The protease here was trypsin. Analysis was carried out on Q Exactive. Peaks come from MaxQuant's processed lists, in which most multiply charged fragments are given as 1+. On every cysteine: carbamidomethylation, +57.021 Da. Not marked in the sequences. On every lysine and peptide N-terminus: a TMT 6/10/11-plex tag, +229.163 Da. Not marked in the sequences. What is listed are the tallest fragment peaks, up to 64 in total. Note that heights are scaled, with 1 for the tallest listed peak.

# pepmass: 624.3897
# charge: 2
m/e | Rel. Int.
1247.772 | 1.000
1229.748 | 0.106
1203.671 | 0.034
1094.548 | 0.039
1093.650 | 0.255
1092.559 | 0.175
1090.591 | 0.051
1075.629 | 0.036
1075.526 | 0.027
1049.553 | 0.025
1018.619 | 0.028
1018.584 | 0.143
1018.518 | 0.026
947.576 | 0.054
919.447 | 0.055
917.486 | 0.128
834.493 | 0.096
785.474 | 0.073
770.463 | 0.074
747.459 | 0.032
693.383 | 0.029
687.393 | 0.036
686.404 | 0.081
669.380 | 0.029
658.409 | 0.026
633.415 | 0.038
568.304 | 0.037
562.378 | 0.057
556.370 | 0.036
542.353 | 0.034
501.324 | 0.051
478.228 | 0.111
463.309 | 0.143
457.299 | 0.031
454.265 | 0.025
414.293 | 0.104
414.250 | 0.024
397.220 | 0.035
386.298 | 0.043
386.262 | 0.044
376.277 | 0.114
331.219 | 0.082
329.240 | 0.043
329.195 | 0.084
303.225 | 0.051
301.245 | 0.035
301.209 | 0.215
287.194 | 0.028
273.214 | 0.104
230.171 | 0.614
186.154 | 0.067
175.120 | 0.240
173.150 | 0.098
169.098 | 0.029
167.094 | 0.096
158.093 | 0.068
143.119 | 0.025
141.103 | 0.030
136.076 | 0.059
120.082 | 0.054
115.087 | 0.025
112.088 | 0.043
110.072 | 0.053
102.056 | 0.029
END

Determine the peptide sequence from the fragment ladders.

Since the precursor at m/z 624.3897 has charge 2+, its neutral mass is 1246.765 Da.

y ladder (C-terminus first), start = water + proton (19.018):
y1 376.277: +357.259 = K(+229.16)
y2 463.309: +87.032 = S
y3 562.378: +99.069 = V
y4 633.415: +71.037 = A
y5 747.459: +114.044 = N
y6 834.493: +87.034 = S
y7 947.576: +113.083 = L/I
Step from the last y ion to MH+: 300.20 = A with the terminal +229.16

From a start of one proton (1.007), the b ions read from the N-terminal end:
b1 301.209: +300.202 = A with the terminal +229.16
b2 414.293: +113.084 = L/I
b3 501.324: +87.031 = S
b5 686.404: +185.080 = a gap consistent with A + N, or G + Q
b6 785.474: +99.070 = V
The last b ion falls 444.29 short of MH+ minus water, which corresponds to a gap consistent with K(+229.16) + S

Assigned peptide AISNAVSK, theoretical mass 1246.765 Da. Caveat: nothing in these steps tells L from I.

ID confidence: almost certain, 99%
Fragment ions: 1247.772 [precursor], 230.171 [tag ion], 301.209 [b1], 463.309 [y2], 376.277 [y1], 273.214 [a1], 414.293 [b2], 834.493 [y6], 686.404 [b5], 785.474 [b6], 562.378 [y3], 947.576 [y7], 501.324 [b3], 386.298 [a2], 633.415 [y4], 747.459 [y5], 669.380 [b5-NH3], 658.409 [a5]